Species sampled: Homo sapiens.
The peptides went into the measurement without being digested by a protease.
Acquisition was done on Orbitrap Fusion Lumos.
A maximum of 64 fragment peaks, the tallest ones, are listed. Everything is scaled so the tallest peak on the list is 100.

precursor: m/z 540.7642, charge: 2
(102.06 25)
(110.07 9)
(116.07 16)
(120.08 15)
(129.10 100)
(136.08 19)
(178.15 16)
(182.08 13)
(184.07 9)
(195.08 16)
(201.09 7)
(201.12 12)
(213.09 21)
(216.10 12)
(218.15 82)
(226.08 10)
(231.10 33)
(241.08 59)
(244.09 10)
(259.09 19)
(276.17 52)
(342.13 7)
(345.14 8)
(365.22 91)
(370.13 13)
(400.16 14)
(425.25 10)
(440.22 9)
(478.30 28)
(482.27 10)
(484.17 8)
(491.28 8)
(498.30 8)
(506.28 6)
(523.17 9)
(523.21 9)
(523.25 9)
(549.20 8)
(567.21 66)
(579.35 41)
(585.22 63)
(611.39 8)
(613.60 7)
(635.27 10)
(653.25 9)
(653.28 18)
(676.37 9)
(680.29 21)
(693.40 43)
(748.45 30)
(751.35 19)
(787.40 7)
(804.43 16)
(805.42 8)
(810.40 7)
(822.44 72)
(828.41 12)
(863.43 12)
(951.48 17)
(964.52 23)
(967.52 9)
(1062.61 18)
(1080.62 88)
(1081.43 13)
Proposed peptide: EEENTIFKA
P(correct): 0.99
Other possibilities: nothing close
Error: +0.3 ppm
Source protein: Interferon regulatory factor 6 (IRF6, O14896)
Species: Homo sapiens
Order not fixed by the main ion series: K8-A9
Peak identities:
(102.06 25) "a(1)"
(110.07 9) "none"
(116.07 16) "none"
(120.08 15) "imm. F"
(129.10 100) "none"
(136.08 19) "none"
(178.15 16) "none"
(182.08 13) "none"
(184.07 9) "none"
(195.08 16) "none"
(201.09 7) "none"
(201.12 12) "y(2)-NH3"
(213.09 21) "none"
(216.10 12) "NT internal"
(218.15 82) "y(2)"
(226.08 10) "EN-H2O internal"
(231.10 33) "a(2)"
(241.08 59) "b(2)-H2O"
(244.09 10) "EN internal"
(259.09 19) "b(2)"
(276.17 52) "FK internal"
(342.13 7) "none"
(345.14 8) "ENT internal"
(365.22 91) "y(3)"
(370.13 13) "b(3)-H2O"
(400.16 14) "none"
(425.25 10) "none"
(440.22 9) "none"
(478.30 28) "y(4)"
(482.27 10) "none"
(484.17 8) "b(4)-H2O"
(491.28 8) "none"
(498.30 8) "none"
(506.28 6) "none"
(523.17 9) "none"
(523.21 9) "none"
(523.25 9) "none"
(549.20 8) "none"
(567.21 66) "none"
(579.35 41) "y(5)"
(585.22 63) "b(5)-H2O"
(611.39 8) "none"
(613.60 7) "none"
(635.27 10) "none"
(653.25 9) "none"
(653.28 18) "none"
(676.37 9) "y(6)-NH3"
(680.29 21) "none"
(693.40 43) "y(6)"
(748.45 30) "none"
(751.35 19) "none"
(787.40 7) "none"
(804.43 16) "y(7)-H2O"
(805.42 8) "y(7)-NH3"
(810.40 7) "none"
(822.44 72) "y(7)"
(828.41 12) "none"
(863.43 12) "none"
(951.48 17) "y(8)"
(964.52 23) "none"
(967.52 9) "none"
(1062.61 18) "none"
(1080.62 88) "none"
(1081.43 13) "none"